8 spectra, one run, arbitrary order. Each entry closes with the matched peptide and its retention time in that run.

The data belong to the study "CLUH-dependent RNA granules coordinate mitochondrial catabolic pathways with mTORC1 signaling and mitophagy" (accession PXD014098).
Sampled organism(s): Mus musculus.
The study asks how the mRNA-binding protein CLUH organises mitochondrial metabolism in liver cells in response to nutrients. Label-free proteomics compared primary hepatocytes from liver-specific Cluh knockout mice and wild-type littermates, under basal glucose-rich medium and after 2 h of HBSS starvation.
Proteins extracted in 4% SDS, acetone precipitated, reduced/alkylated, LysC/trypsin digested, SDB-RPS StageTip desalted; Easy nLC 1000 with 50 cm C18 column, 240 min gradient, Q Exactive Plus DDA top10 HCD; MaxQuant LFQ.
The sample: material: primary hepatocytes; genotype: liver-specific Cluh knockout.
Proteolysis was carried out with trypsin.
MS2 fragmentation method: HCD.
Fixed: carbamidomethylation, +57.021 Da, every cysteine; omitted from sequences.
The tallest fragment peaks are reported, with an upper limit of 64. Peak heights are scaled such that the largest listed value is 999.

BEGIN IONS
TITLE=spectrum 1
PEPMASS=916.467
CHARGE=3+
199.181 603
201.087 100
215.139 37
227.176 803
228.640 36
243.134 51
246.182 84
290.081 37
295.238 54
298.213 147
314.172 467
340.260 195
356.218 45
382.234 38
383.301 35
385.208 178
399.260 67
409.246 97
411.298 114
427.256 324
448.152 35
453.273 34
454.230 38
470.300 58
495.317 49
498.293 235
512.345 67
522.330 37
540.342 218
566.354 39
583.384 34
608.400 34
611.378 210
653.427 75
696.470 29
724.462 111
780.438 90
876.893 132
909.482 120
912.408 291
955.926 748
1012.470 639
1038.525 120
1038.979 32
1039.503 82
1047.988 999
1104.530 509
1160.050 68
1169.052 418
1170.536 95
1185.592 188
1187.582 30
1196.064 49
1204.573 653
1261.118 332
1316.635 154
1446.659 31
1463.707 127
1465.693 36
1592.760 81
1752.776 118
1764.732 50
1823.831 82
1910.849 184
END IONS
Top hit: LLIAELAISACEFMFEETRNYVK - 0.99
Assignments:
246.182: y2 +VK
409.246: y3 +Y
780.438: y6 +TRN
909.482: y7 +E
1038.525: y8 +E
1185.592: y9 +F
1316.635: y10 +M
1463.707: y11 +F
1592.760: y12 +E
1752.776: y13 +C
876.893: y13^2
1823.831: y14 +A
912.408: y14^2
1910.849: y15 +S
955.926: y15^2
1012.470: y16^2 +I
1047.988: y17^2 +A
1104.530: y18^2 +L
1169.052: y19^2 +E
1204.573: y20^2 +A
1261.118: y21^2 +I
227.176: b2 +LL
340.260: b3 +I
411.298: b4 +A
540.342: b5 +E
653.427: b6 +L
724.462: b7 +A
1038.979: y17-H2O^2
1160.050: y19-H2O^2
1196.064: y20-NH3^2
522.330: b5-H2O
199.181: a2
383.301: a4
512.345: a5
696.470: a7
201.087: internal-AE
215.139: internal-EL-CO
243.134: internal-EL
290.081: internal-CE
298.213: internal-LIA
314.172: internal-IAE
385.208: internal-AELA
427.256: internal-LIAE
448.152: internal-SACE
Eluted at 227.8 min

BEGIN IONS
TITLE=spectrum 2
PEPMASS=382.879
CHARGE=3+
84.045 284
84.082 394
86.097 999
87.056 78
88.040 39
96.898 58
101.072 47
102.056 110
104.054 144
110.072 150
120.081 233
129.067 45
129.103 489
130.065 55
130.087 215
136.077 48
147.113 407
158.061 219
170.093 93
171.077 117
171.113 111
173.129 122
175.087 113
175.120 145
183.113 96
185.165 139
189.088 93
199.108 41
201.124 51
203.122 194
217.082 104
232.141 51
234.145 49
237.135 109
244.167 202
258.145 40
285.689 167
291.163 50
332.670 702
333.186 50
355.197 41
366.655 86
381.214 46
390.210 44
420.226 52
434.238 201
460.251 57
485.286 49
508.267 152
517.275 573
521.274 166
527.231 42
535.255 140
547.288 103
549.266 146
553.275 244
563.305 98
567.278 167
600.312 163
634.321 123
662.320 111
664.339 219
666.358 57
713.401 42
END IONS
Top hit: INRTLDTTGR - 0.99
Assignments:
175.120: y1 +R
232.141: y2 +G
333.186: y3 +T
434.238: y4 +T
549.266: y5 +D
460.251: y8^2 +RTL
517.275: y9^2 +N
485.286: b4
713.401: b6 +LD
508.267: y9-H2O^2
86.097: Imm-L/I
87.056: Imm-N
88.040: Imm-D
Eluted at 26.0 min

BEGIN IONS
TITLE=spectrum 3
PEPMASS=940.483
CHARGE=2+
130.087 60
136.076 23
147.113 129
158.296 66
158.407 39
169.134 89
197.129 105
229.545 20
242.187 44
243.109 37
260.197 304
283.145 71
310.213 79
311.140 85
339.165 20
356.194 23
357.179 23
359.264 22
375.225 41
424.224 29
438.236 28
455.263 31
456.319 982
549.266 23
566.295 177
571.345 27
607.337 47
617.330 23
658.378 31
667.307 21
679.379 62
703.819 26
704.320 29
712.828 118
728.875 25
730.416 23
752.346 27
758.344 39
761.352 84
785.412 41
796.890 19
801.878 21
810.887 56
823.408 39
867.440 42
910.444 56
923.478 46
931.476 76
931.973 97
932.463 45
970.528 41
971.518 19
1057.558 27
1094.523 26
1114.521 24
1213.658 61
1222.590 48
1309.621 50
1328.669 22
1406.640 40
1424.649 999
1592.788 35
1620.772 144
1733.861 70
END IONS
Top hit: FYLQDRSPSQSDPVLK - 0.99
Assignments:
147.113: y1 +K
260.197: y2 +L
359.264: y3 +V
456.319: y4 +P
571.345: y5 +D
658.378: y6 +S
970.528: y9 +PSQ
1057.558: y10 +S
1213.658: y11 +R
607.337: y11^2
1328.669: y12 +D
728.875: y13^2 +Q
785.412: y14^2 +L
311.140: b2 +FY
424.224: b3 +L
667.307: b5 +QD
823.408: b6 +R
910.444: b7 +S
1094.523: b9 +PS
1222.590: b10 +Q
1309.621: b11 +S
1424.649: b12 +D
712.828: b12^2
761.352: b13^2 +P
1620.772: b14 +V
810.887: b14^2
1733.861: b15 +L
867.440: b15^2
130.087: y1-NH3
242.187: y2-H2O
1406.640: b12-H2O
703.819: b12-H2O^2
704.320: b12-NH3^2
752.346: b13-H2O^2
801.878: b14-H2O^2
283.145: a2
931.476: precursor-H2O^2
931.973: precursor-NH3^2
169.134: internal-PV-CO
197.129: internal-PV
310.213: internal-PVL
357.179: internal-LQD
136.076: Imm-Y
Eluted at 95.7 min

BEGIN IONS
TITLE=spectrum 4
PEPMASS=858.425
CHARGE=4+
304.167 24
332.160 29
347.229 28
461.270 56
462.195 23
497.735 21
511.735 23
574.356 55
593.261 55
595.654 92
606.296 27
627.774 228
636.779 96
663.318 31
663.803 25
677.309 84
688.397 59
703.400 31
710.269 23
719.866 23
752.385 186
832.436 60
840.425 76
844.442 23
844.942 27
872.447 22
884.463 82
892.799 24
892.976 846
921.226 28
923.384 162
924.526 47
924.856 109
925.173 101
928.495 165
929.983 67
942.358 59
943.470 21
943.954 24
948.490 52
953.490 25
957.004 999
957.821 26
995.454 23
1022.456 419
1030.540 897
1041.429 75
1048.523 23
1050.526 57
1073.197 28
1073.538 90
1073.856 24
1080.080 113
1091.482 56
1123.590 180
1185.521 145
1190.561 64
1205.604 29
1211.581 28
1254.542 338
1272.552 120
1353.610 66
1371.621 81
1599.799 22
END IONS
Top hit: NVVGDHADDVYSVFGAPILREGASEEEINLSK - 0.99
Assignments:
347.229: y3 +LSK
461.270: y4 +N
574.356: y5 +I
703.400: y6 +E
832.436: y7 +E
1048.523: y9 +SE
844.442: y15^2
892.976: y16^2 +P
595.654: y16^3
928.495: y17^2 +A
957.004: y18^2 +G
1030.540: y19^2 +F
1080.080: y20^2 +V
1123.590: y21^2 +S
1073.197: y30^3
923.384: b9
462.195: b9^2
1022.456: b10 +V
511.735: b10^2
1185.521: b11 +Y
593.261: b11^2
1272.552: b12 +S
636.779: b12^2
1371.621: b13 +V
752.385: b21^3
943.470: y8-H2O
884.463: y16-NH3^2
948.490: y18-NH3^2
1254.542: b12-H2O
627.774: b12-H2O^2
1353.610: b13-H2O
677.309: b13-H2O^2
304.167: internal-VFG
844.942: y15^2 iso1
1073.538: y30^3 iso1
Eluted at 176.3 min

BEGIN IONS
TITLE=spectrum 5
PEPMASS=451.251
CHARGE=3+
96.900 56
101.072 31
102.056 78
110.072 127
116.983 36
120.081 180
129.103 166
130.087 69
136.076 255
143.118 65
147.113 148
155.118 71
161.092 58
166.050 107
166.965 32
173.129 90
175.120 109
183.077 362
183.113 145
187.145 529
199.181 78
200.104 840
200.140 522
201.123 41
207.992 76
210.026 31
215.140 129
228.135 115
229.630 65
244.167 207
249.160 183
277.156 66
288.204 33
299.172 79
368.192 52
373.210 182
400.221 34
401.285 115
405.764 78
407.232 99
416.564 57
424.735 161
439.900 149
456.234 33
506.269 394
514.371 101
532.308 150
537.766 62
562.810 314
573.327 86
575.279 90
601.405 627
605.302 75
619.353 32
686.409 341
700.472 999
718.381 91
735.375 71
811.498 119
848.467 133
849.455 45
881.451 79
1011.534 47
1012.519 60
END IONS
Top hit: NLLYLGRDYPK - 0.99
Assignments:
147.113: y1 +K
244.167: y2 +P
407.232: y3 +Y
735.375: y6 +GRD
368.192: y6^2
848.467: y7 +L
424.735: y7^2
1011.534: y8 +Y
506.269: y8^2
562.810: y9^2 +L
619.353: y10^2 +L
228.135: b2 +NL
129.103: y1-H2O
130.087: y1-NH3
200.140: a2
136.076: Imm-Y
Further peaks fit a co-eluting peptide: AQVSLLIR, charge 2, m/z 450.29; its peaks: y1 175.120, b2 200.104, y2 288.204, b3 299.172, y3 401.285, y4 514.371, y5 601.405, y6 700.472
Eluted at 102.3 min

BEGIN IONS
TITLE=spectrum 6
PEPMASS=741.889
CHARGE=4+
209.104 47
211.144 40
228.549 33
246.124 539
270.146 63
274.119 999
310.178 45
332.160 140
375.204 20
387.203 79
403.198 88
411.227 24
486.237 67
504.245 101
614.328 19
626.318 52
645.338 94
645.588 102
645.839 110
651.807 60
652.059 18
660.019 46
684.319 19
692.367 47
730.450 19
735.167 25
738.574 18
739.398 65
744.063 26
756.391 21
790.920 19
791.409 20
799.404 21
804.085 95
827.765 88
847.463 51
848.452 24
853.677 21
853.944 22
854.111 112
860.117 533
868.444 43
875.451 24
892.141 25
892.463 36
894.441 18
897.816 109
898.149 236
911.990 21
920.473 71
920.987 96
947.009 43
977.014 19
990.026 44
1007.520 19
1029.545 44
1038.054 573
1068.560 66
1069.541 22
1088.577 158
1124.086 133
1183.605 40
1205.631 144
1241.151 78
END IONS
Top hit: SWLPAYATPHFIRIQDSLEITNTYK - 0.99
Assignments:
310.178: y2 +YK
411.227: y3 +T
626.318: y5 +TN
739.398: y6 +I
868.444: y7 +E
1068.560: y9 +SL
1183.605: y10 +D
790.920: y13^2 +RIQ
847.463: y14^2 +I
920.987: y15^2 +F
614.328: y15^3
660.019: y16^3 +H
1038.054: y17^2 +P
692.367: y17^3
1088.577: y18^2 +T
1124.086: y19^2 +A
1205.631: y20^2 +Y
804.085: y20^3
1241.151: y21^2 +A
827.765: y21^3
860.117: y22^3 +P
645.338: y22^4
897.816: y23^3 +L
274.119: b2 +SW
387.203: b3 +L
911.990: y15-H2O^2
1029.545: y17-NH3^2
246.124: a2
211.144: internal-LP
270.146: internal-ATP
332.160: internal-PAY
403.198: internal-PAYA
504.245: internal-PAYAT
645.588: y22^4 iso1
645.839: y22^4 iso2
898.149: y23^3 iso1
Eluted at 184.8 min

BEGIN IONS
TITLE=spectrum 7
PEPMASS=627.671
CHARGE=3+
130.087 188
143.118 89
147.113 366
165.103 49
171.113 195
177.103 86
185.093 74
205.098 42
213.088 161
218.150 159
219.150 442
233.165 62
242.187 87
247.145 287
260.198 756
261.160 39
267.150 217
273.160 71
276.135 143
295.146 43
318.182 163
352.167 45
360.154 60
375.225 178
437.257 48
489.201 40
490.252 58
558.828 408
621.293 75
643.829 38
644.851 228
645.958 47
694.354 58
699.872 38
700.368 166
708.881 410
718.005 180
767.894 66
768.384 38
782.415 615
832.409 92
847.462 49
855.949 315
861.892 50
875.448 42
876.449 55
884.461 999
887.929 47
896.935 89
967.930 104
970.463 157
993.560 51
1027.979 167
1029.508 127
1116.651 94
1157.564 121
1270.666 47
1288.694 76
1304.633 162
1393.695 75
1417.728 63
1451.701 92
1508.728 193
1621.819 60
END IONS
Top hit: IGFFQGDIRLLMDDLK - 0.99
Assignments:
147.113: y1 +K
260.198: y2 +L
375.225: y3 +D
490.252: y4 +D
621.293: y5 +M
847.462: y7 +LL
1116.651: y9 +IR
558.828: y9^2
1288.694: y11 +GD
644.851: y11^2
708.881: y12^2 +Q
782.415: y13^2 +F
855.949: y14^2 +F
884.461: y15^2 +G
171.113: b2 +IG
318.182: b3 +F
1621.819: b14
130.087: y1-NH3
242.187: y2-H2O
699.872: y12-H2O^2
700.368: y12-NH3^2
875.448: y15-H2O^2
143.118: a2
177.103: internal-GF-CO
205.098: internal-GF
267.150: internal-FF-CO
276.135: internal-FQ
295.146: internal-FF
352.167: internal-GFF
Eluted at 222.5 min

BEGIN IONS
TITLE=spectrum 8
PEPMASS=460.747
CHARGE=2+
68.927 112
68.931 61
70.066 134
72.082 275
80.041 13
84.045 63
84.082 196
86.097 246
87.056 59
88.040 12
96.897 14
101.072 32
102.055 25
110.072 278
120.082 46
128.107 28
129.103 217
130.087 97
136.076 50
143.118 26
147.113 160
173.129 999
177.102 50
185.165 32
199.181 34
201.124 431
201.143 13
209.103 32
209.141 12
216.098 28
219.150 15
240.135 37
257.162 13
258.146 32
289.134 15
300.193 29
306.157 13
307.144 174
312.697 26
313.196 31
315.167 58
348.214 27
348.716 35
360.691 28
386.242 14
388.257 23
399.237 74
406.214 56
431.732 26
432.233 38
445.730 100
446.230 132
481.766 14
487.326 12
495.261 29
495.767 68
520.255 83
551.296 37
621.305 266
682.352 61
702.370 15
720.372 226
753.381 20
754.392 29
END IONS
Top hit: SLVTNVCK - 0.99
Assignments:
147.113: y1 +K
307.144: y2 +C
406.214: y3 +V
520.255: y4 +N
621.305: y5 +T
720.372: y6 +V
360.691: y6^2
201.124: b2 +SL
300.193: b3 +V
129.103: y1-H2O
130.087: y1-NH3
289.134: y2-H2O
173.129: a2
216.098: internal-TN
315.167: internal-VTN
72.082: Imm-V
84.082: Imm-K-NH3
86.097: Imm-L/I
87.056: Imm-N
Further peaks fit a co-eluting peptide: RIEPADAHVLQK, charge 3, m/z 459.59; its peaks: y3 388.257, b3 399.237, y4 487.326, b6 682.352
Eluted at 48.9 min